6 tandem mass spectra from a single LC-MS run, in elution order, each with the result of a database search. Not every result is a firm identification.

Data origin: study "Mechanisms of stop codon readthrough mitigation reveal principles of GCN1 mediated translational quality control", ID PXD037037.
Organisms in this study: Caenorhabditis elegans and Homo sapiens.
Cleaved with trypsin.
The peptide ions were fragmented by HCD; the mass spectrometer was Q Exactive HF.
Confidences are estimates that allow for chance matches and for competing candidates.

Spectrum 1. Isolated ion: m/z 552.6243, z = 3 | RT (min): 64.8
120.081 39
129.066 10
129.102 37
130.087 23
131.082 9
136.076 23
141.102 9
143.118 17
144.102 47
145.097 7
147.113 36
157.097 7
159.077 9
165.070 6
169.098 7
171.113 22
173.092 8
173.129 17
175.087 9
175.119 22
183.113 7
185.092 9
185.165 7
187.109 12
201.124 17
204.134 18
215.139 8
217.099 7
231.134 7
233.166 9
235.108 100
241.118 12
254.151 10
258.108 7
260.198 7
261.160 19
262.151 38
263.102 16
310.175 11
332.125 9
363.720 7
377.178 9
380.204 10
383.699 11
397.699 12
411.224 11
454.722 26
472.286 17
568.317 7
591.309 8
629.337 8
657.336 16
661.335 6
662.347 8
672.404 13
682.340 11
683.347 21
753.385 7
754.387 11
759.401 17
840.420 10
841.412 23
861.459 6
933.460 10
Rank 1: ADRNSLHNLTSEIGK via the M+1 peak, probability 85%
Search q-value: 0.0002; Observed mass: 1654.851 Da (M+1 peak); Stretches of unproven order: A1-L6, L9-I13
Assignments:
mz,ion
129.102,y1-H2O
147.113,y1
454.722,b8(2+)
130.087,y1-NH3
204.134,y2
657.336,b6
187.109,y2-NH3
397.699,b7(2+)
159.077,a2
591.309,y11-NH3(2+)
629.337,a6
861.459,y8

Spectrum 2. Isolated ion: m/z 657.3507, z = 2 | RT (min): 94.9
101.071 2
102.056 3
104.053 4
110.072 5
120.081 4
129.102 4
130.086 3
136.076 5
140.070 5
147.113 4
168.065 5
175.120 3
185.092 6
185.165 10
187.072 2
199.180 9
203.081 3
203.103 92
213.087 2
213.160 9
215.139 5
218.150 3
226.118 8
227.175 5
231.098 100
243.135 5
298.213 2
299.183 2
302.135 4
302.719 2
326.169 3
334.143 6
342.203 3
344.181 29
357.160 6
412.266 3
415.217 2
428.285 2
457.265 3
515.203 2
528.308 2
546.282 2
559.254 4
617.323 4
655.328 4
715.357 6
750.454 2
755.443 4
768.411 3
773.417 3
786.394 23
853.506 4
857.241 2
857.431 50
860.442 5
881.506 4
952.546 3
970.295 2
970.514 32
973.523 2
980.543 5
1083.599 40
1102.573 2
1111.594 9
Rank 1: TELLAARPQMPS, probability 99%
Precursor error: +4.5 ppm; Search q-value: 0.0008; Observed mass: 1312.687 Da; Stretches of unproven order: T1-E2, P8-Q9, P11-S12
Assignments:
mz,ion
231.098,b2
203.103,y2
857.431,y8
1083.599,y10
970.514,y9
344.181,b3
786.394,y7
199.180,internal LL-CO
1111.594,b10
226.118,internal PQ
357.160,internal PQM
334.143,y3
715.357,y6
185.092,y2-H2O
215.139,internal EL-CO
227.175,internal LL
243.135,internal EL
104.053,imm M
559.254,y5
755.443,b7
457.265,b4
102.056,imm E
326.169,b3-H2O
412.266,internal LAAR
213.087,b2-H2O
299.183,internal AAR
101.071,imm Q
528.308,b5
298.213,internal LLA

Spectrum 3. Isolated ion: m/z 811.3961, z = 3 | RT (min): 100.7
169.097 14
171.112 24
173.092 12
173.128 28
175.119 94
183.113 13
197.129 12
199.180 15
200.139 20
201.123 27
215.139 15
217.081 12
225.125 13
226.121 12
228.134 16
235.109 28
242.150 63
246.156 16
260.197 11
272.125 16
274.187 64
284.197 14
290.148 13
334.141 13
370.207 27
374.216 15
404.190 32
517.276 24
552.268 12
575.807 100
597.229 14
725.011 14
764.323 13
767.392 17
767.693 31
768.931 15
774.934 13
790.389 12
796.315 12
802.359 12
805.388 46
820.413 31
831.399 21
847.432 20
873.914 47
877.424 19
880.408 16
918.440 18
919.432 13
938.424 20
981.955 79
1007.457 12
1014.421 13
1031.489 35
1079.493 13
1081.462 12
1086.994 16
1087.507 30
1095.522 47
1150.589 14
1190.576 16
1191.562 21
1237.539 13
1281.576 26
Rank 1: LQQVSEHGAESDFRAEMLEVR via the M+1 peak, probability 99%
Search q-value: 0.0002; Observed mass: 2431.166 Da (M+1 peak); Stretches of unproven order: L1-Q2, G8-D12, F13-R14, A15-E19
Assignments:
mz,ion
575.807,y9(2+)
175.119,y1
981.955,y17(2+)
274.187,y2
242.150,b2
1095.522,y19(2+)
873.914,y15(2+)
805.388,y14(2+)
1031.489,y18(2+)
370.207,b3
1281.576,b12
847.432,y7
938.424,y16(2+)
200.139,internal QV-CO
1086.994,y19-NH3(2+)
228.134,internal QV
1150.589,y9
225.125,b2-NH3
217.081,internal SE

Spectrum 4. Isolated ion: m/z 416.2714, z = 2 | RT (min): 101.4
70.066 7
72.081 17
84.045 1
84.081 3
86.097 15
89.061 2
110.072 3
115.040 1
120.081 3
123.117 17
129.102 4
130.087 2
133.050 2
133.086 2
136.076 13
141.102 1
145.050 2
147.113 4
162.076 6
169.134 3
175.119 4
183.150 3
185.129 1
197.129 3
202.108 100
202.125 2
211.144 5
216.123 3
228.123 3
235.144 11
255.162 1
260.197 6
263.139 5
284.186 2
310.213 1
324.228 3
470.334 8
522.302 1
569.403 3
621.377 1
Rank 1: VYVPILK, probability 60%
Observed mass: 830.528 Da
Assignments:
mz,ion
72.081,imm V
86.097,imm L/I
136.076,imm Y
235.144,a2
470.334,y4
70.066,imm P
260.197,y2
263.139,b2
147.113,y1
129.102,y1-H2O
569.403,y5
324.228,internal PIL
84.081,imm K-NH3
130.087,y1-NH3
310.213,internal VPI

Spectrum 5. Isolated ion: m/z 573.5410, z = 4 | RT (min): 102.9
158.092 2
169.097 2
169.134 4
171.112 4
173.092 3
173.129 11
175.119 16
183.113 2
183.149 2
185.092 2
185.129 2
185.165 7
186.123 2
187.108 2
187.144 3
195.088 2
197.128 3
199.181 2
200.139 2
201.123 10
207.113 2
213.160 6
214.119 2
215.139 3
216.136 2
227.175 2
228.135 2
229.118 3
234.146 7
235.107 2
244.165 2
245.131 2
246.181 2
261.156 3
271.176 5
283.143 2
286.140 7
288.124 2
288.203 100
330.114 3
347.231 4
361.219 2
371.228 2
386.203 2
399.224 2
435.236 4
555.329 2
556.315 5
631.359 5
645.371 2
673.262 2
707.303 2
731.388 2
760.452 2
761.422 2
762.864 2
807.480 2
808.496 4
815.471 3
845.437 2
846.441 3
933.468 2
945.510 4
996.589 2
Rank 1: QAM(+15.99)ETNYFGHVHVTQALLSK via the M+1 peak, probability 85%
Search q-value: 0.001; Observed mass: 2290.135 Da (M+1 peak); Stretches of unproven order: Q1-F8, G9-V11, H12-V13, T14-L17, S19-K20
Assignments:
mz,ion
234.146,y2
347.231,y3
330.114,b3-NH3
673.262,b6-H2O
760.452,y7
707.303,b12-H2O(2+)
645.371,y12(2+)
216.136,y2-H2O
996.589,y9
283.143,b3-CH4SO

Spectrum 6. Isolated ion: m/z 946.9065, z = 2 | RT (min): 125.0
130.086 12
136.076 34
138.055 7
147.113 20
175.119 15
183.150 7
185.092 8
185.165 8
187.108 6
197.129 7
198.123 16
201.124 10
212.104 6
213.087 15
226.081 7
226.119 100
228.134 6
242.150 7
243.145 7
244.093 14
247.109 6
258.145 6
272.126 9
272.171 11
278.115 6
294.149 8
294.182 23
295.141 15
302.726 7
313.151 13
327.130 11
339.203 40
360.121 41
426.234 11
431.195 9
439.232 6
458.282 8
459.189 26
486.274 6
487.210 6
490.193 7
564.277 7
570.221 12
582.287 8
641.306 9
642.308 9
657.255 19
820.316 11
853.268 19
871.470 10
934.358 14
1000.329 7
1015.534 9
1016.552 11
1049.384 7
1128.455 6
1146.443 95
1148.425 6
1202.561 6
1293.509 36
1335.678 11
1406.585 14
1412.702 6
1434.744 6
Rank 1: unknown
Observed mass: 1891.798 Da